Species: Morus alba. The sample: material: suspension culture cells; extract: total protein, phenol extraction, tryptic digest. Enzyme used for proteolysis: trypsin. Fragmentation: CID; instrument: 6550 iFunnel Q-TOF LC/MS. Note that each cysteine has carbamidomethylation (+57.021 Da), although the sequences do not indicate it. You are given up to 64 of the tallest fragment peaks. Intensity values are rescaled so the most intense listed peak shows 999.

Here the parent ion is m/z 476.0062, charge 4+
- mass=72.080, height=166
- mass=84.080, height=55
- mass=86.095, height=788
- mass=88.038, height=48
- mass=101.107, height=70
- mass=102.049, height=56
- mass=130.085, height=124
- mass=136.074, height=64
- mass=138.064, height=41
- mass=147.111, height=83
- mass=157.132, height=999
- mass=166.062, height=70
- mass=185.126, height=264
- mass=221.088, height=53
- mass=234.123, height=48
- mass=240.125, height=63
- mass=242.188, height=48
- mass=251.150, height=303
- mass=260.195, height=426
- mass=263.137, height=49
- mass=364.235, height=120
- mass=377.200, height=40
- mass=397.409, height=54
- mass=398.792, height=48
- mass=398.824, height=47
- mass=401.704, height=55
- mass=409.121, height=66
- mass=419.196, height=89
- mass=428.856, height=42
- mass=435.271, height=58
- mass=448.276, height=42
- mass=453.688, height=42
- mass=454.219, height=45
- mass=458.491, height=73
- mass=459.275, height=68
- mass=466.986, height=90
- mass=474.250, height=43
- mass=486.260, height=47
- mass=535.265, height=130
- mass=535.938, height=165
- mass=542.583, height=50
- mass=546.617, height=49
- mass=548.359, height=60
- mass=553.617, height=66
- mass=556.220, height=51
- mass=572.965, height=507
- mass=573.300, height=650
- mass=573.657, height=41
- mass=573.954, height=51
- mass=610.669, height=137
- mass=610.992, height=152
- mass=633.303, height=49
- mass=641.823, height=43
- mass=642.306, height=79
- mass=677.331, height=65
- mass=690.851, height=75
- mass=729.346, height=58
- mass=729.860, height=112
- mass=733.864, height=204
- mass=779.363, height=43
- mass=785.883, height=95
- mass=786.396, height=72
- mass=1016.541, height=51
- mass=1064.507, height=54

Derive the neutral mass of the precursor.
It is 1899.996 Da, since (m/z − 1.00728) × 4 gives that value.

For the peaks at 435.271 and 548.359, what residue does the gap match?
The observed gap, 113.088, agrees with the residue mass of leucine or isoleucine (L/I), 113.084.

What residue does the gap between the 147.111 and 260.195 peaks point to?
The interval measures 113.084 and matches leucine or isoleucine (L/I), residue mass 113.084.

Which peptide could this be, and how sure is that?
ALLHLAGYDSVKEEDLK
Confidence: secure
Close rivals: none close

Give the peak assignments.
72.080 = V immonium | 84.080 = K-NH3 immonium | 86.095 = L/I immonium | 88.038 = D immonium | 101.107 = K immonium | 130.085 = y1-NH3 | 136.074 = Y immonium | 147.111 = y1 | 157.132 = a2 | 185.126 = b2 | 251.150 = int LH | 260.195 = y2 | 401.704 = y14 4+ | 435.271 = b4 | 474.250 = y8 2+ | 486.260 = y4-H2O | 535.265 = y14 3+ | 548.359 = b5 | 572.965 = y15 3+ | 573.300 = y15 3+ 13C | 610.669 = y16 3+ | 633.303 = y5 | 641.823 = y11 2+ | 677.331 = y12 2+ | 690.851 = b13-NH3 2+ | 733.864 = y13 2+